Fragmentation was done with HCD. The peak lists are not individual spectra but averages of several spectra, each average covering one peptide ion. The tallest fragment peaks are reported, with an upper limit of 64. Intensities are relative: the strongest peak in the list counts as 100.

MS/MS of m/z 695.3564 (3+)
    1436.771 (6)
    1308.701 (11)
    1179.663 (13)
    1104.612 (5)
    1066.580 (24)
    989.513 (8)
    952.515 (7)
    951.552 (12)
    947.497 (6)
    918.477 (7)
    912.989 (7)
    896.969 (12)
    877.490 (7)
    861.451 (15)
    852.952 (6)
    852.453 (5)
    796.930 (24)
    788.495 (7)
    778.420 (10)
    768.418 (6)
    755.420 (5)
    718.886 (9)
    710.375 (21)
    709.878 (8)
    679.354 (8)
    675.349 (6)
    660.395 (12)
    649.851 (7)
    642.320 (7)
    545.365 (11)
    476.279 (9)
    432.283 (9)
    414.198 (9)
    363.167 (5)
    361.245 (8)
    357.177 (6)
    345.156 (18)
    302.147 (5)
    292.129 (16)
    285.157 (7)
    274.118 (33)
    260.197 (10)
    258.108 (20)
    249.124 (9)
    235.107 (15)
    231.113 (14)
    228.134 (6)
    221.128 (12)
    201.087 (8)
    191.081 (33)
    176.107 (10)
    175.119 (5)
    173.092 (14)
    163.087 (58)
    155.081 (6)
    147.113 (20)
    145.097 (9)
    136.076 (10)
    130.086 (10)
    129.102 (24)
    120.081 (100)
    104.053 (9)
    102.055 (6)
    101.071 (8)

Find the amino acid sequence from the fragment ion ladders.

The precursor at m/z 695.3564, charge 3+, has a neutral mass of 2083.047 Da.

Here is the y series, read from the C-terminus and starting from water plus a proton (19.018):
y1 147.113: +128.095 = K
y2 260.197: +113.084 = L/I
y3 361.245: +101.048 = T
y4 432.283: +71.038 = A
y5 545.365: +113.082 = L/I
y6 660.395: +115.030 = D
y7 788.495: +128.100 = K
y8 951.552: +163.057 = Y
y9 1066.580: +115.028 = D
y10 1179.663: +113.083 = L/I
y11 1308.701: +129.038 = E
y12 1436.771: +128.070 = Q
Beyond the last y ion, up to the whole peptide (MH+): 647.28 = residues left unassigned

b series, reading in from the N-terminus, initial value a proton (1.007):
b1 191.081: +190.074 = F with the terminal +43.01
b2 292.129: +101.048 = T
b3 363.167: +71.038 = A

Given the precursor mass, the b ion at 363.167 and the y ion at 1436.771 break bonds that are 285.12 apart: possibly E + R

Putting the steps together: [Carbamyl]-FTA<285.12>QELDYKDLATLK. This is not a full sequence. L = Leu or Ile.

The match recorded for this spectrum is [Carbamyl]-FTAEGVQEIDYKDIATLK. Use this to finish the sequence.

EGV weighs 285.132, for the gap of 285.12.
Total: 2083.047 Da calculated, 2083.047 Da from the precursor.

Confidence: high
Assignments:
120.081,imm F
163.087,a(1)
191.081,b(1)
274.118,b(2)-H2O
796.930,y(14)(2+)
129.102,y(1)-H2O
1066.580,y(9)
710.375,y(12)-NH3(2+)
258.108,int QE
147.113,y(1)
345.156,b(3)-H2O
292.129,b(2)
861.451,y(15)(2+)
173.092,int TA
1179.663,y(10)
660.395,y(6)
896.969,y(16)(2+)
951.552,y(8)
545.365,y(5)
1308.701,y(11)
130.086,y(1)-NH3
136.076,imm Y
260.197,y(2)
718.886,y(12)(2+)
476.279,y(8)(2+)
145.097,int TA-CO
414.198,int EGVQ
432.283,y(4)
201.087,int AE
101.071,imm Q
361.245,y(3)
709.878,y(12)-H2O(2+)
285.157,int GVQ
788.495,y(7)
102.055,imm E
947.497,y(17)(2+)
852.952,y(15)-H2O(2+) 13C
155.081,int TA-H2O
1436.771,y(12)
228.134,int VQ
357.177,int VQE
768.418,y(13)(2+)
363.167,b(3)
852.453,y(15)-H2O(2+)